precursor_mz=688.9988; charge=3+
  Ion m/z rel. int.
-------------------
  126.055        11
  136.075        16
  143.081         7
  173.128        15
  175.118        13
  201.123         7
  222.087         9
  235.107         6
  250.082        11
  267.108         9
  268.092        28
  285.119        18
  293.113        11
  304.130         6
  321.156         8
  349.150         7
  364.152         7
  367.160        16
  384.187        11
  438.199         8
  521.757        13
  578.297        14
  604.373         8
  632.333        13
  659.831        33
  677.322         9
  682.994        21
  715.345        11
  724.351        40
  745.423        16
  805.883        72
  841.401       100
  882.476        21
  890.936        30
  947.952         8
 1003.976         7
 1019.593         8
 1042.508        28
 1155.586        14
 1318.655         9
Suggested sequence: [+42.0106]-QNVAYEYLC[+57.0215]HLEEAKR [99%]
PTMs: acetylation on the N-terminus and carbamidomethylation on C9
Chemical formula: C90H137N25O29S
Calculated monoisotopic mass: 2063.9735 Da
Error: +0.5 ppm
Order not fixed by the main ion series: E12-K15
Fragment assignments: y1 +R at 175.118, y5 at 632.333, y6 +L at 745.423, y7 +H at 882.476, y8 +C[+57.0215] at 1042.508, y8^2+ at 521.757, y9 +L at 1155.586, y9^2+ at 578.297, y10 +Y at 1318.655, y10^2+ at 659.831, y11^2+ +E at 724.351, y12^2+ +Y at 805.883, y13^2+ +A at 841.401, y14^2+ +V at 890.936, y15^2+ +N at 947.952, b2 +[+42.0106]-QN at 285.119, b3 +V at 384.187, y11-H2O^2+ at 715.345, b2-H2O at 267.108, b2-NH3 at 268.092, b3-NH3 at 367.160, b4-NH3 at 438.199, a1 at 143.081, precursor-H2O^3+ at 682.994, internal AY at 235.107, internal YE at 293.113, internal AYE at 364.152, imm(Y) at 136.075

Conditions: In terms of species, the sample is from Homo sapiens. enzyme=trypsin. MS2 fragmentation method: HCD.